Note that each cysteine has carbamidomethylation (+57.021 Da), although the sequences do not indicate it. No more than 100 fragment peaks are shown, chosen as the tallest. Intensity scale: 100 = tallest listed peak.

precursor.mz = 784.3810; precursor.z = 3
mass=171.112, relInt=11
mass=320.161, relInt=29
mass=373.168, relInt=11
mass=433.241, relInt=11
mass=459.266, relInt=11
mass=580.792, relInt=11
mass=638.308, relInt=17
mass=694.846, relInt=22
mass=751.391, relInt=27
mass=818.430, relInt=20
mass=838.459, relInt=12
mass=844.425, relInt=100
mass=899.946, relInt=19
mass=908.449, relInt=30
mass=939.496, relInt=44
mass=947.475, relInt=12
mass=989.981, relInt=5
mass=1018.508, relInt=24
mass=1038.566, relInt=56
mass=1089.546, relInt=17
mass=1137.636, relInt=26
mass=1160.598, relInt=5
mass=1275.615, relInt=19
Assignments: 171.112 (b2); 373.168 (b4); 459.266 (y5); 580.792 (y12 2+); 638.308 (y13 2+); 694.846 (y14 2+); 751.391 (y15 2+); 818.430 (y8); 844.425 (y17 2+); 899.946 (y18-NH3 2+); 908.449 (y18 2+); 947.475 (y9); 989.981 (y19 2+); 1018.508 (y10); 1089.546 (y11); 1160.598 (y12); 1275.615 (y13)
Potential peptides: {"LGSDYQGELLDAAAEACKGGVAR": 0.99}
Mods: only the fixed ones
Elemental formula: C98H159N29O36S
Precursor error: -0.5 ppm
Protein: Amino-acid acetyltransferase (argA, P0A0Z9)
Protein's organism: Pseudomonas putida

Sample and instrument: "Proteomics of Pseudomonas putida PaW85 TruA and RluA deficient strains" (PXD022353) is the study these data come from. Sample organism: Pseudomonas putida KT2440. The sample: strain: PaW85 (KT2440 isogenic); material: whole cells; genotype: wild type; medium: M9 glucose + casamino acids; time: mid-log phase. Cleaved with trypsin. Instrument for these spectra: LTQ Orbitrap XL.